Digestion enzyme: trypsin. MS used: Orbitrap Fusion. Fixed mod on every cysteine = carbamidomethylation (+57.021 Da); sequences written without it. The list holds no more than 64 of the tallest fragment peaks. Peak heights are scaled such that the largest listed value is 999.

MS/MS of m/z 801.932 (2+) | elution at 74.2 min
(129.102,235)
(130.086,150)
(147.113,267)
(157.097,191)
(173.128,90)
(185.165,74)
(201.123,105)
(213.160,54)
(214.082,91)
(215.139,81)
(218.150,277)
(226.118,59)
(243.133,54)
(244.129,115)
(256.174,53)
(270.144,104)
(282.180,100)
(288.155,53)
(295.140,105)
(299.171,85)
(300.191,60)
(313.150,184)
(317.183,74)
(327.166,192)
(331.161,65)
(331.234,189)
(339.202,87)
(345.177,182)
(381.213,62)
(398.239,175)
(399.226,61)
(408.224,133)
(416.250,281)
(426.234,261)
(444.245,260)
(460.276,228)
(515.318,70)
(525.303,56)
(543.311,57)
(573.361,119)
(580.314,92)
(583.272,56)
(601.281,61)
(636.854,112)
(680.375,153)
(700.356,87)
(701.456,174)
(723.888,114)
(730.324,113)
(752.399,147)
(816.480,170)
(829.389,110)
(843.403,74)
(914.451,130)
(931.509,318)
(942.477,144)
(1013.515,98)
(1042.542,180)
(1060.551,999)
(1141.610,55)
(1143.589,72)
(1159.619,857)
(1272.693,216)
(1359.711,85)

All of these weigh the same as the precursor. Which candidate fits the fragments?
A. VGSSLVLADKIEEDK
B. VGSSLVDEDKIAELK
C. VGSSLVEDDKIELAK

Final answer: C, VGSSLVEDDKIELAK. The number of matched b and y ions is 15 for A, 20 for B and 22 for C.

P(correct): 99%
Interpreted peaks:
147.113	y1
218.150	y2
331.234	y3
460.276	y4
573.361	y5
701.456	y6
816.480	y7
931.509	y8
1060.551	y9
1159.619	y10
580.314	y10++
1272.693	y11
636.854	y11++
680.375	y12++
723.888	y13++
752.399	y14++
157.097	b2
244.129	b3
331.161	b4
444.245	b5
543.311	b6
1143.589	b11
130.086	y1-NH3
201.123	y2-NH3
1042.542	y9-H2O
1141.610	y10-H2O
226.118	b3-H2O
313.150	b4-H2O
426.234	b5-H2O
525.303	b6-H2O
129.102	a2
416.250	a5
515.318	a6
185.165	internal LV-CO
213.160	internal LV
215.139	internal IE-CO
243.133	internal IE
270.144	internal SSL-H2O
282.180	internal SLV-H2O
288.155	internal SSL
300.191	internal SLV
345.177	internal GSSL